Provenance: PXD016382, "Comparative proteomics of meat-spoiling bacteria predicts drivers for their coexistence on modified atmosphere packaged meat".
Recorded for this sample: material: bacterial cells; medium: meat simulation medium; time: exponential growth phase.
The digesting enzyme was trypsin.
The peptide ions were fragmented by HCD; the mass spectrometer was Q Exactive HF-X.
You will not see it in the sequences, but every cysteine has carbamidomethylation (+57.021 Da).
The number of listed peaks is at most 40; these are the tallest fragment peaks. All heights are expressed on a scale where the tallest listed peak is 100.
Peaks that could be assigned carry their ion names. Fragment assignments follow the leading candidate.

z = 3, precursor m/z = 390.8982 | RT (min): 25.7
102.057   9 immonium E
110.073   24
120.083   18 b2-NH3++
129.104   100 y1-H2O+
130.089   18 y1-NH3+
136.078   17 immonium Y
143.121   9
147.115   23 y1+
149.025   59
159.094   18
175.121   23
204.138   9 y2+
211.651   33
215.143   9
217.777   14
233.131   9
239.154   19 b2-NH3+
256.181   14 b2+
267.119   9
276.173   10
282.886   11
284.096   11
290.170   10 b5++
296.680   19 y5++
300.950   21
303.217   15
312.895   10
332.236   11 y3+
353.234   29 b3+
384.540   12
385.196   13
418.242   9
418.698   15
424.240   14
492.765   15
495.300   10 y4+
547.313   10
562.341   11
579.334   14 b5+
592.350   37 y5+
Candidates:
- VRPPEPYKGK, 99%
Molecular formula: C54H87N15O14
Calculated mass: 1169.6557 Da
Matched intensity: 48%
Cleavages seen: 7 of 9
Cleavage: one end was not made by the enzyme
Order taken from the database: V1-R2, P4-E5